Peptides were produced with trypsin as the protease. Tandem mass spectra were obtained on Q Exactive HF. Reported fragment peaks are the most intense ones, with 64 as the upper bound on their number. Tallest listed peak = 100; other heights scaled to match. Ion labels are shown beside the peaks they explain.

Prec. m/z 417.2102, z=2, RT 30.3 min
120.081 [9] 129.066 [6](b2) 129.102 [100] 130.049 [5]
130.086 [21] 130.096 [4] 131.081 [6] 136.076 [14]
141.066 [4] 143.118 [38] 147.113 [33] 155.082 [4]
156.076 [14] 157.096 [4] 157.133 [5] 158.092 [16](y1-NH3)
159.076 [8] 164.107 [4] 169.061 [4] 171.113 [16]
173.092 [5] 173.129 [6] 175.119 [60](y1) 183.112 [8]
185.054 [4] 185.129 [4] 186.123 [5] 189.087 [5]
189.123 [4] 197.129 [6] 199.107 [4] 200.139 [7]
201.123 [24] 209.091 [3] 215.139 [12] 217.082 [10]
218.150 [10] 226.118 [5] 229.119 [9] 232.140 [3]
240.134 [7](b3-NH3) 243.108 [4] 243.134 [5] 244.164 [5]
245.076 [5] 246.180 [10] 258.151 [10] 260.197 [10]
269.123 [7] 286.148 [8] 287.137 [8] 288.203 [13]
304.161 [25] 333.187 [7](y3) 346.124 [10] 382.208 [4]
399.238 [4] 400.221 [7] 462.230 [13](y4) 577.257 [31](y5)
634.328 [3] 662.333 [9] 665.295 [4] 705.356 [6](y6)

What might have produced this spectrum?
GAKDEASR, probability 98%

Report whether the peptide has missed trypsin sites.
1; cleavage was missed after K3.

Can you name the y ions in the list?
y1, y3, y4, y5 and y6.